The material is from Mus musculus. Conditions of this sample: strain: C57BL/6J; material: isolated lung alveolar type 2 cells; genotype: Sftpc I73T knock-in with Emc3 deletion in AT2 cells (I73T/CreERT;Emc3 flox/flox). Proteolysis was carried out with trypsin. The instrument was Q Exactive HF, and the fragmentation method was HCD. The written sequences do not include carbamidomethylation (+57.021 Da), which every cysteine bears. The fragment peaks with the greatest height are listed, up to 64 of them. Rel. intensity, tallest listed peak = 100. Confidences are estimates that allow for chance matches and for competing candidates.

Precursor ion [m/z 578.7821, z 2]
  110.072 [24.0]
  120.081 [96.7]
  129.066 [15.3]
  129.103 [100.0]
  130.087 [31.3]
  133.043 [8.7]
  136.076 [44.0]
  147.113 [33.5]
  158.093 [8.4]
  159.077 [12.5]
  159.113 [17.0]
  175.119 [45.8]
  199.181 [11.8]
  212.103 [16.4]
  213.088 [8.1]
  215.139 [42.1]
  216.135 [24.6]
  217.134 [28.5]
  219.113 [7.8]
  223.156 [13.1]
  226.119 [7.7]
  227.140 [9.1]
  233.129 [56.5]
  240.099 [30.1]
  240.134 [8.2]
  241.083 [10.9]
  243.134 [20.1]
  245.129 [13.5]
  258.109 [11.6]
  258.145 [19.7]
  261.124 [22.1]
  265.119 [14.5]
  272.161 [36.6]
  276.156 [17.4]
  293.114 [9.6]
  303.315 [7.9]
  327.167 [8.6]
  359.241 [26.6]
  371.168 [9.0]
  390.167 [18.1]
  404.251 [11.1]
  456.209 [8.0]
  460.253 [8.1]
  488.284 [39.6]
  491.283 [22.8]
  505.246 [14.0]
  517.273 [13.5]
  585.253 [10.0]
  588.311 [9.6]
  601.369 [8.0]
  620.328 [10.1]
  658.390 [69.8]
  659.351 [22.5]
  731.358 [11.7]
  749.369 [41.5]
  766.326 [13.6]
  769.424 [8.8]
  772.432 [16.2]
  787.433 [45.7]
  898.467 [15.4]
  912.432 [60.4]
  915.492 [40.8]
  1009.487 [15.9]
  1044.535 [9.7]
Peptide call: FPYEESKEK (prob. 0.99)
PTMs: none
Elemental formula: C53H77N11O18
Theoretical neutral mass: 1155.5448 Da
Share of listed intensity explained: 40%
Backbone bonds with an ion: 8 of 8
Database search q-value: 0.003
Precursor neutral mass: 1155.550 Da
Peptide ends: one end was not made by the enzyme
Order not shown by the fragments: none
Annotation:
y1 147.113
y2 276.156
y3 404.251
y4 491.283
y5 620.328
y6 749.369
y7 912.432
y8 1009.487
y8++ 505.246
b2 245.129
y1-H2O 129.103
y1-NH3 130.087
y2-H2O 258.145
y6-H2O 731.358
a2 217.134
internal-PYE 390.167
imm(F) 120.081
imm(Y) 136.076